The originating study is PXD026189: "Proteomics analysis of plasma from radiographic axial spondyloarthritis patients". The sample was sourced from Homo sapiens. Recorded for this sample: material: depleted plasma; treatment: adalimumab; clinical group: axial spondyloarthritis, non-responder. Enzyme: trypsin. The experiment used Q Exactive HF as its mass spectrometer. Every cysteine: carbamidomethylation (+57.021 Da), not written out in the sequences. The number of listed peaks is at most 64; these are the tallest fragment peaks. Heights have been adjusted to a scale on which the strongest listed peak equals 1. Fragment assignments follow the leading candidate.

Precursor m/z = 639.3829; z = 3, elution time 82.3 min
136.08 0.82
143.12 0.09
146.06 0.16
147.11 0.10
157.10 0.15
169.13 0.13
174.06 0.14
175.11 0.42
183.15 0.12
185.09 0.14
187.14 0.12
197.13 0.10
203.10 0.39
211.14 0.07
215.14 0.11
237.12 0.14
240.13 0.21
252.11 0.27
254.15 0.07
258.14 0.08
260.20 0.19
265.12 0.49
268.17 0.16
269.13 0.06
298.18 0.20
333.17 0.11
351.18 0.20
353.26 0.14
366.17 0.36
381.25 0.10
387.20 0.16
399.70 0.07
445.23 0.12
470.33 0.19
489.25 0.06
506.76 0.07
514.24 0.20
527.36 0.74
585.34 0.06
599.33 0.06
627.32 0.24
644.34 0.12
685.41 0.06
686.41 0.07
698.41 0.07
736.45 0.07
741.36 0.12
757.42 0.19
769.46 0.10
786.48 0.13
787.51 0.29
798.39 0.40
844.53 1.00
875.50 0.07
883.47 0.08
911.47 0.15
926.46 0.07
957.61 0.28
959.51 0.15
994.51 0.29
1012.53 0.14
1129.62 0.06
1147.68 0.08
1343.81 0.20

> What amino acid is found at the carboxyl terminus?
Lysine, K.

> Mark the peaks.
147.11 → y1
169.13 → int(PV-CO)
175.11 → a2
183.15 → int(PI-CO)
185.09 → b2-H2O
187.14 → y3 2+
197.13 → int(PV)
203.10 → b2
211.14 → int(PI)
215.14 → int(TI)
240.13 → int(EK-H2O)
258.14 → int(EK)
260.20 → y2
268.17 → int(LGP)
298.18 → b3-H2O
381.25 → int(LGPI)
387.20 → int(PVW[Trp->Kynurenin])
445.23 → b4
470.33 → y4
527.36 → y5
736.45 → y13 2+
787.51 → y7
844.53 → y8
957.61 → y9
959.51 → b8
1129.62 → b10
1147.68 → y10
1343.81 → y12

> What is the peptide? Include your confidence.
* TTIEKPVW[Trp->Kynurenin]LGFLGPIIK: 0.90

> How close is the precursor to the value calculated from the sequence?
Computed m/z 639.3800, giving +4.5 ppm error.

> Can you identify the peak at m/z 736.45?
m/z 736.45 = y13 2+; the last 13 residues (KPVWLGFLGPIIK), charge 2+.

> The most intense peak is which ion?
Peak at m/z 844.53, assigned y8: the last 8 residues (GFLGPIIK), charge 1+.